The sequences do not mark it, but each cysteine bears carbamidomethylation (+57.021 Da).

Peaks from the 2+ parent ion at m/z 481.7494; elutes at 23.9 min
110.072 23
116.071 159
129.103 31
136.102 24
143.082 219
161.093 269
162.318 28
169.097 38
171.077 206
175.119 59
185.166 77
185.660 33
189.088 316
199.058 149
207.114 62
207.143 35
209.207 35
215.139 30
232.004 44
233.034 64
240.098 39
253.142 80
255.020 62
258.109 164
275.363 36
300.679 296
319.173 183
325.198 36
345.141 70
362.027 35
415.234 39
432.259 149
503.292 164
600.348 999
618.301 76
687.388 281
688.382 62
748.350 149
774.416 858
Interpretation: STSSPALGSR
Confidence in the match: firm, 99%
Elemental formula: C38H67N13O16 | Share of listed intensity explained: 72% | Bond coverage: 7 of 9 | From protein: ATPase PAAT (PAAT, Q9H8K7) | Location: 174-183
Peak labels: 175.119 [y1] | 319.173 [y3] | 432.259 [y4] | 503.292 [y5] | 600.348 [y6] | 300.679 [y6++] | 687.388 [y7] | 774.416 [y8] | 189.088 [b2] | 415.234 [y4-NH3] | 171.077 [b2-H2O] | 258.109 [b3-H2O] | 345.141 [b4-H2O] | 161.093 [a2] | 169.097 [int PA]

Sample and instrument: The material is from Homo sapiens. The spectra were recorded with HCD fragmentation.